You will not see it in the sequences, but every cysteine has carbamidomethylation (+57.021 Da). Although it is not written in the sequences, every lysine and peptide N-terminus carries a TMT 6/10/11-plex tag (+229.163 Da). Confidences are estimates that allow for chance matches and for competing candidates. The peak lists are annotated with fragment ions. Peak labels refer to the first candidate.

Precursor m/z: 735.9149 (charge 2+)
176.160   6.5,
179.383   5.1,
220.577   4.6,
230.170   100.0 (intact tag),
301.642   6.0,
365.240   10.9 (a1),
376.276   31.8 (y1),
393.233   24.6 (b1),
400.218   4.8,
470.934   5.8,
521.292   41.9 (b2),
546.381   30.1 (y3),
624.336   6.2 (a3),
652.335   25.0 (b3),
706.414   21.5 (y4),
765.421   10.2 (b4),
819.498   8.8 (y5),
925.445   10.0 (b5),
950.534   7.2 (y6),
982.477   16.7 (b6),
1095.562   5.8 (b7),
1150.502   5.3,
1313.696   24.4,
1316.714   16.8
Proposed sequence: YQMLCGIK (high, 99%)
Modifications: only the fixed ones | Elemental formula: C60[13C]8H113N13[15N]2O16S2 | Intensity explained: 82% | Bond coverage: 7 of 7 | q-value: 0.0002 | Measured neutral mass: 1469.815 Da | Order not shown by the fragments: none

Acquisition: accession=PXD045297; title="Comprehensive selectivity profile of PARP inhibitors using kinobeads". Biological source: Homo sapiens. The sample: material: lysate mix of HEK293, K-562, HepG2 cells and placenta; method: kinobeads pull-down, TMT labelled. Digest: trypsin.